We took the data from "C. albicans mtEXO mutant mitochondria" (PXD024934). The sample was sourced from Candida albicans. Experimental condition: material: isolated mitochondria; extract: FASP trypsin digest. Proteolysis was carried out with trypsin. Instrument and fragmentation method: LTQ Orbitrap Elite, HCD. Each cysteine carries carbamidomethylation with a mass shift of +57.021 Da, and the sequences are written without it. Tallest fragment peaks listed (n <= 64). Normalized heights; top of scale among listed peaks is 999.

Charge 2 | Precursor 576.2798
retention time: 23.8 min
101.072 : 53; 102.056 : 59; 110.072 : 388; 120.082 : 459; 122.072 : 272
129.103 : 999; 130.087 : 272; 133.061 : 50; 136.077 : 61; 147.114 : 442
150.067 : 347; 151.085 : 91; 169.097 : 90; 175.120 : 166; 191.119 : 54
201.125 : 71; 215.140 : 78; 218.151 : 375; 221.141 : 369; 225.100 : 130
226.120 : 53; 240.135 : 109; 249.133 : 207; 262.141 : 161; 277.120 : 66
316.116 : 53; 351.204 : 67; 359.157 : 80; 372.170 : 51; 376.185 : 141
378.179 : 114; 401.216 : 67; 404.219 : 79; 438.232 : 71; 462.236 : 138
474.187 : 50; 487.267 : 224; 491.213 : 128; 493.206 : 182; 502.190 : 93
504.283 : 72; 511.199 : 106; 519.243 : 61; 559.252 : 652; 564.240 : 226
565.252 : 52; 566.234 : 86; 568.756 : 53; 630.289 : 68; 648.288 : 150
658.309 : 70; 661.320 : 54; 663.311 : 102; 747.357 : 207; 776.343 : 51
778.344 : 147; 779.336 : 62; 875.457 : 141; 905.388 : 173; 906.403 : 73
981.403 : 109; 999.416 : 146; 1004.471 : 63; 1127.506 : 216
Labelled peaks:
y1: 147.114
y2: 218.151
y4: 404.219
y5: 519.243
y6: 648.288
y7: 747.357
y8: 875.457
y8²⁺: 438.232
b2: 277.120
b4: 504.283
y1-H2O: 129.103
y1-NH3: 130.087
y2-NH3: 201.125
int. EDA: 316.116
immonium E: 102.056
immonium F: 120.082
Interpretation: FEKVEDADAK 90%
Mods: none | Chemical formula: C50H78N12O19 | Calculated monoisotopic mass: 1150.5506 Da | Error: -4.8 ppm | Intensity explained: 35% | Cleavages seen: 7 of 9 | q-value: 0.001 | Protein match: Mdg1p (MDG1, A0A1D8PFV7) | Precursor neutral mass: 1150.545 Da | Peptide ends: one end was not made by the enzyme